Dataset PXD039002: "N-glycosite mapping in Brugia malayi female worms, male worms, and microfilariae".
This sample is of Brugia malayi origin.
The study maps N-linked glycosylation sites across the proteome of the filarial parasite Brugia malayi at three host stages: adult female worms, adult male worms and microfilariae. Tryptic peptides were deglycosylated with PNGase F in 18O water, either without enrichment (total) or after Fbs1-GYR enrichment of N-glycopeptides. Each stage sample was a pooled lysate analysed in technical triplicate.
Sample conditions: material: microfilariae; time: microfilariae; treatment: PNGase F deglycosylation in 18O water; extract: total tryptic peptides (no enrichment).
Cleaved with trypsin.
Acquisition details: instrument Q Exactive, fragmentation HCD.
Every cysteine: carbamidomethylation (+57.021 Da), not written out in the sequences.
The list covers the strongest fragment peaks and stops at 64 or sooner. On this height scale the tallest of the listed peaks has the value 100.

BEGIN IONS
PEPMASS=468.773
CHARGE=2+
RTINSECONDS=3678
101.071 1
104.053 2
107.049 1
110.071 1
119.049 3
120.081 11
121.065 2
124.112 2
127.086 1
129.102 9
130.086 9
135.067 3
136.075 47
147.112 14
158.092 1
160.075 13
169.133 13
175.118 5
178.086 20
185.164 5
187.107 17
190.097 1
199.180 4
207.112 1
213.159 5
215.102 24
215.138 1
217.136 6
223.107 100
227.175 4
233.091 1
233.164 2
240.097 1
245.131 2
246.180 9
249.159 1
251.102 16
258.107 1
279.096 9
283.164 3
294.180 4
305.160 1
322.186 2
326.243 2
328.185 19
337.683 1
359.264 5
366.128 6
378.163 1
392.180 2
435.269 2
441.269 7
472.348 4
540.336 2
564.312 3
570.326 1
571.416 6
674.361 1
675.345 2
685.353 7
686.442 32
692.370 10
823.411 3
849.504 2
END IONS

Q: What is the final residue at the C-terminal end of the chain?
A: That is lysine (K).

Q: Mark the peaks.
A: 129.102 is y1-H2O; 130.086 is y1-NH3; 136.075 is imm Y; 147.112 is y1; 185.164 is int VL-CO; 187.107 is int DV-CO; 199.180 is int LL-CO; 213.159 is int VL; 215.102 is int DV; 223.107 is a2; 227.175 is int LL; 233.091 is b2-H2O; 246.180 is y2; 251.102 is b2; 279.096 is int YD; 326.243 is int VLL; 328.185 is int DVL; 359.264 is y3; 366.128 is b3; 378.163 is int YDV; 441.269 is int DVLL; 472.348 is y4; 571.416 is y5; 686.442 is y6; 849.504 is y7

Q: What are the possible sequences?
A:
- SYDVLLVK | very high, 99%

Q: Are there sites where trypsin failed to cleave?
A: Zero.

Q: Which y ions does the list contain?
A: y1, y2, y3, y4, y5, y6 and y7.

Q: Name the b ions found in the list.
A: b2 and b3.

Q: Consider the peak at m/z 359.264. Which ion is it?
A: Peak m/z 359.264 -> y3: the last 3 residues (LVK), charge 1+.